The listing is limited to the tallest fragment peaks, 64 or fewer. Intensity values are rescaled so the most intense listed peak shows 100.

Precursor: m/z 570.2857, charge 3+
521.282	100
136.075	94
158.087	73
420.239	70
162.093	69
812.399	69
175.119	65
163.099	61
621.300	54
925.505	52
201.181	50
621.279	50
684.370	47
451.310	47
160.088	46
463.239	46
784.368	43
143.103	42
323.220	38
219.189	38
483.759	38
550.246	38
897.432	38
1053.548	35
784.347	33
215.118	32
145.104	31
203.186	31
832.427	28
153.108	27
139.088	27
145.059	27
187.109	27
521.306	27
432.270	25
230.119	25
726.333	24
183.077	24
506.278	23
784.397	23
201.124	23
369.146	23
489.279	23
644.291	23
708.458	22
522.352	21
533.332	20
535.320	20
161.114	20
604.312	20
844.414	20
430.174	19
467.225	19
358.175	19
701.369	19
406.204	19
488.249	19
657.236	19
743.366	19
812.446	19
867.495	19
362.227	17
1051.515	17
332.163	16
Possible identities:
1. [+304.2054]-TDYQLYASGGSSR, 98%
Modifications: an iTRAQ 8-plex tag on the N-terminus | Chemical formula: C66[13C]7H113N20[15N]O26 | Mass error: -1.1 ppm | Intensity explained: 25% | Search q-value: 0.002 | Organism: Felis catus | Measured neutral mass: 1707.835 Da | Order not shown by the fragments: T1-D2, Y3-Q4, A7-G9, G10-S12
Labelled peaks:
| m/z | ion |
|---|---|
| 136.075 | imm(Y) |
| 175.119 | y1 |
| 332.163 | y3-NH3 |
| 406.204 | y4 |
| 521.282 | b2 |
| 621.300 | y7 |
| 784.368 | y8 |
| 812.399 | b4 |
| 897.432 | y9 |
| 925.505 | b5 |

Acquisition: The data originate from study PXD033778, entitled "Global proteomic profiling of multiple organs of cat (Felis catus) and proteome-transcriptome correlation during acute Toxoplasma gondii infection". Organism of origin: Felis catus. Recorded for this sample: time: 7 days post-infection. The protein sample was treated with trypsin for digestion. The peptides were measured on TripleTOF 5600.